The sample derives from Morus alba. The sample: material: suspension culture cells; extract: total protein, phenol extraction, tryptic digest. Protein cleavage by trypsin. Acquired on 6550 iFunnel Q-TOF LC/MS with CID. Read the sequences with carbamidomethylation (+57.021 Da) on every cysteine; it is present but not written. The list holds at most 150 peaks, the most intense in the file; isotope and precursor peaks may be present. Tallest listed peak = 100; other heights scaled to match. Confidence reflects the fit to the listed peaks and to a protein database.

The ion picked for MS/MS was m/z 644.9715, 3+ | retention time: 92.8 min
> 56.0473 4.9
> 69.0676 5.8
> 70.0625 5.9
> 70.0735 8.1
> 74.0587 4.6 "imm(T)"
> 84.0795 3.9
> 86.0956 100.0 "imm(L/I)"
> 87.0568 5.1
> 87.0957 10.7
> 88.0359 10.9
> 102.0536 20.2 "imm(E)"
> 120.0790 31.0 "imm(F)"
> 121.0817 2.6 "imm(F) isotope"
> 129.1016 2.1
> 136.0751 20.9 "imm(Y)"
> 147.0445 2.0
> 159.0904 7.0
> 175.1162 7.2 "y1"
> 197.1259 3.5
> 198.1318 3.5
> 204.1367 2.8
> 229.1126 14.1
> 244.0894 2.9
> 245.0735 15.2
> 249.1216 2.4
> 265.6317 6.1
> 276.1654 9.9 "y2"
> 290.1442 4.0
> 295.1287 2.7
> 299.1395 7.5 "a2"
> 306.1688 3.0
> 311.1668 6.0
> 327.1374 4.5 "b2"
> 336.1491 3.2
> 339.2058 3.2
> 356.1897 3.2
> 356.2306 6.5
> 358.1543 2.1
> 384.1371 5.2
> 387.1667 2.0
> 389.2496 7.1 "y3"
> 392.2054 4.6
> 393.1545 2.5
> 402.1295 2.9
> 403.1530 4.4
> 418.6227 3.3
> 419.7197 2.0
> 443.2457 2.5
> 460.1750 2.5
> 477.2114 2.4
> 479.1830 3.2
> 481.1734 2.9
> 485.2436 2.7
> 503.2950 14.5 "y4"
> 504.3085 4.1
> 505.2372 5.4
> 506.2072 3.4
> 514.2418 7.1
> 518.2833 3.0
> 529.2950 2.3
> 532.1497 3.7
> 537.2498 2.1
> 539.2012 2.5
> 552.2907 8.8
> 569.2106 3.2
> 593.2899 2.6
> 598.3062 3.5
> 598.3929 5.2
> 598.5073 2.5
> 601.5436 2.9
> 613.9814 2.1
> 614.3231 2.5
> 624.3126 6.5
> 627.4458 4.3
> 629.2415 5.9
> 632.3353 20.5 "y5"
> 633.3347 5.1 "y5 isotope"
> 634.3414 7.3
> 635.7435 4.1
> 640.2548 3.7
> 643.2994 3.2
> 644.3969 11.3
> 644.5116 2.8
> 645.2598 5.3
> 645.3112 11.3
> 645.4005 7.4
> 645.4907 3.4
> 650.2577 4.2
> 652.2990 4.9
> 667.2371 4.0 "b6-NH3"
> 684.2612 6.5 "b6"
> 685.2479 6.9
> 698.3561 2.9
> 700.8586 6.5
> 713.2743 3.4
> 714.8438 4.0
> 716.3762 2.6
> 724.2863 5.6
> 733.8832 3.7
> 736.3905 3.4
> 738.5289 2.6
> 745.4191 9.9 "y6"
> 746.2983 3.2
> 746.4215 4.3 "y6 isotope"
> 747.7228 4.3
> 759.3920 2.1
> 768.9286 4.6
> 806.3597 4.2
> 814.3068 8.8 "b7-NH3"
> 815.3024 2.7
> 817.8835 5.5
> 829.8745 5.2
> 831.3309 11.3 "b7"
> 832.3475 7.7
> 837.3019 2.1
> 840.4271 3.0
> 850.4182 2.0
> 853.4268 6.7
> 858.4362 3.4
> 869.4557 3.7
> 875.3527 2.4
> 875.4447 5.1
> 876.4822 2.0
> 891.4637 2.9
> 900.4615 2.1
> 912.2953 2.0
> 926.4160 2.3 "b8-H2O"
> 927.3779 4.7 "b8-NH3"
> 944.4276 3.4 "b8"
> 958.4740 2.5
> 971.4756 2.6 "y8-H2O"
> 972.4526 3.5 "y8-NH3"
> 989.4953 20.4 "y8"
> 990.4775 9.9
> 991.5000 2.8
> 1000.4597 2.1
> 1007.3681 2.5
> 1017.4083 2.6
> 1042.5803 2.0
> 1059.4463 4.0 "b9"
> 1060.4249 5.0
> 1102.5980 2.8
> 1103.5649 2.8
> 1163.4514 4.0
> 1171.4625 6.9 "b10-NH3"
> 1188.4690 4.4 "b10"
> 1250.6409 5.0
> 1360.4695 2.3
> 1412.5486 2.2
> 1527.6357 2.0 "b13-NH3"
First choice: YYGGNEFIDEIENLTR (0.99)
Calculated monoisotopic mass: 1931.8901 Da; Precursor mass error: +1.3 ppm; Matched intensity: 41%; Backbone bonds with an ion: 11 of 15; Protein: Serine hydroxymethyltransferase (L484_026837, W9RUJ2); Protein positions: 68-83